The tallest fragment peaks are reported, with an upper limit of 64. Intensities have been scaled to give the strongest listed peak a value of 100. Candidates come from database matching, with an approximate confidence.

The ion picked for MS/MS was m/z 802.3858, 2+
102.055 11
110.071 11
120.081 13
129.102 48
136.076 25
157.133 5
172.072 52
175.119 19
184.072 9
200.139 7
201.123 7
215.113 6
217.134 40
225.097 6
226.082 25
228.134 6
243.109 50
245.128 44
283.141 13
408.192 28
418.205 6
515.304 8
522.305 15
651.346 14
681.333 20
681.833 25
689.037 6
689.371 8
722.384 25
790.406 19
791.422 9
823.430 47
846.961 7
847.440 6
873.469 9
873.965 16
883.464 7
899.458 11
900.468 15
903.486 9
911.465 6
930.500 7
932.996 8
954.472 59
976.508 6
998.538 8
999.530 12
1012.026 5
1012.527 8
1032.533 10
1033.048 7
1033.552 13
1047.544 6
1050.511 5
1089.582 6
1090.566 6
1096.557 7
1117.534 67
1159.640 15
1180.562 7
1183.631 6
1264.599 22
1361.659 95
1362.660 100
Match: NGAPFYMTAEAYIR (confidence 0.99)
Modifications: none | Mass error: +4.4 ppm | Share of listed intensity explained: 67% | Bond coverage: 10 of 13 | Species: Akkermansia muciniphila | Order taken from the database: N1-G2, A11-I13
Ions assigned: 1362.660 (y(11) isotope), 1361.659 (y(11)), 1117.534 (y(9)), 954.472 (y(8)), 172.072 (b(2)), 243.109 (b(3)), 823.430 (y(7)), 245.128 (int PF), 217.134 (int PF-CO), 408.192 (int PFY), 226.082 (b(3)-NH3), 136.076 (imm(Y)), 681.833 (y(11)++ isotope), 722.384 (y(6)), 1264.599 (y(10)), 681.333 (y(11)++), 175.119 (y(1)), 522.305 (y(4)), 651.346 (y(5)), 120.081 (imm(F)), 102.055 (imm(E)), 225.097 (b(3)-H2O), 215.113 (a(3))

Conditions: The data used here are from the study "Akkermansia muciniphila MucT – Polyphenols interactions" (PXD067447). Taxonomy: Akkermansia muciniphila ATCC BAA-835. Recorded for this sample: strain: MucT (ATCC BAA-835); material: cells; medium: basal medium; treatment: vehicle control; time: 12 h. Digested with trypsin. Instrument: Orbitrap Exploris 480, HCD.